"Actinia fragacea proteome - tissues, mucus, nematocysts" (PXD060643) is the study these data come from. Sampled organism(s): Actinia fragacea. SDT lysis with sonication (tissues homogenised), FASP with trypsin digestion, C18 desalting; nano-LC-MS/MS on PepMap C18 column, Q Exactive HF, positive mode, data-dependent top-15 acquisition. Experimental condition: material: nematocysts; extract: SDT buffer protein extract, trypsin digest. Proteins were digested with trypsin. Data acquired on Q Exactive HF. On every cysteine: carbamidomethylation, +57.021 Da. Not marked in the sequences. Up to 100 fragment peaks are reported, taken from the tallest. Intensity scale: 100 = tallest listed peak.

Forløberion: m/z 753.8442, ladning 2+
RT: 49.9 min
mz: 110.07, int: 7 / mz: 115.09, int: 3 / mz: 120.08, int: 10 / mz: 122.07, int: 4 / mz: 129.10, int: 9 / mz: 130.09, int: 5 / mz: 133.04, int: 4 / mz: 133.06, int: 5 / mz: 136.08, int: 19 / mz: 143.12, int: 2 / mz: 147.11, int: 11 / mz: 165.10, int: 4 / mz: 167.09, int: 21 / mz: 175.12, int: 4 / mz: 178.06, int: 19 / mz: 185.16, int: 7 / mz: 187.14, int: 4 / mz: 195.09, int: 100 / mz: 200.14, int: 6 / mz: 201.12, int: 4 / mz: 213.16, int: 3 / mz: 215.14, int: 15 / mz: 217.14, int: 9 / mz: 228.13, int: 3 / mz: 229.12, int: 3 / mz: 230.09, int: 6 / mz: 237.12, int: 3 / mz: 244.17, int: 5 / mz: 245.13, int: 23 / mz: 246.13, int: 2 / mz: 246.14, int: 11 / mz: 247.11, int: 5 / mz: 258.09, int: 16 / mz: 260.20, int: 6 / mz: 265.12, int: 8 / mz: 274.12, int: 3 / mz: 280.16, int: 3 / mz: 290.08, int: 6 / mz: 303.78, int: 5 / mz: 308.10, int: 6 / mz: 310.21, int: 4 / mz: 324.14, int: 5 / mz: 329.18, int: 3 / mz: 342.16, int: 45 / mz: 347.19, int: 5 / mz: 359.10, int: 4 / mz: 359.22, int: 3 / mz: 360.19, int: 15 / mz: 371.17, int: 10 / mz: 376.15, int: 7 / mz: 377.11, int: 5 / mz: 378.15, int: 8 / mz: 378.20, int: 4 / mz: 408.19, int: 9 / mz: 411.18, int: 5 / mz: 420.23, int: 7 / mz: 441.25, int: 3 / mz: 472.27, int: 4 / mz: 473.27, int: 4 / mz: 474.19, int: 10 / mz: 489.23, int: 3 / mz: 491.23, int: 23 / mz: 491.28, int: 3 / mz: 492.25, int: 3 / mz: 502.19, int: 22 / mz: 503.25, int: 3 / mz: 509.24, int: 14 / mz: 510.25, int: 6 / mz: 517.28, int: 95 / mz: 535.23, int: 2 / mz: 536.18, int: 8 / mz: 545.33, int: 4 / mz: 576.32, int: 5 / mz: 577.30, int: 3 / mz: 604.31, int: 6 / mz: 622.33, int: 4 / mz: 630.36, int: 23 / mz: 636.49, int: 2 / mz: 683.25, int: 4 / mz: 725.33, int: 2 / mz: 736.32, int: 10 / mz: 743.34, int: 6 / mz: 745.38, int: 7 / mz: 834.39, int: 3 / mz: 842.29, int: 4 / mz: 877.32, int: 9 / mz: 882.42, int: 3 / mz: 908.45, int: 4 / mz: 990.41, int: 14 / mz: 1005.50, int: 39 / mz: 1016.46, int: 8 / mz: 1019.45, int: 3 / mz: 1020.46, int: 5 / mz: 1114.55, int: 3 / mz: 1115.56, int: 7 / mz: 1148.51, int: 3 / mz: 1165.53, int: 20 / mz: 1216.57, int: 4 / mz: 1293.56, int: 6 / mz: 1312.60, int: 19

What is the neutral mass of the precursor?
Mass (neutral) 1505.674 Da, computed as (m/z − 1.00728) × 2.

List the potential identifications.
GHFCPYDIPCLK (99%)

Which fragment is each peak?
110.07 H immonium | 120.08 F immonium | 129.10 y1-H2O+ | 130.09 y1-NH3+ | 133.04 C(cam) immonium | 136.08 Y immonium | 147.11 y1+ | 167.09 a2+ | 195.09 b2+ | 201.12 internal-DI-CO | 229.12 internal-DI | 230.09 internal-CP-CO | 258.09 internal-CP | 260.20 y2+ | 274.12 internal-CL | 308.10 internal-FC | 324.14 b3-H2O+ | 342.16 b3+ | 371.17 internal-IPC | 376.15 internal-PYD | 420.23 y3+ | 474.19 a4+ | 489.23 internal-PYDI | 502.19 b4+ | 503.25 y8++ | 517.28 y4+ | 535.23 b9-H2O++ | 536.18 internal-CPYD | 630.36 y5+ | 725.33 y11++ | 877.32 b7+ | 908.45 y7+ | 990.41 b8+ | 1005.50 y8+ | 1148.51 y9-NH3+ | 1165.53 y9+ | 1312.60 y10+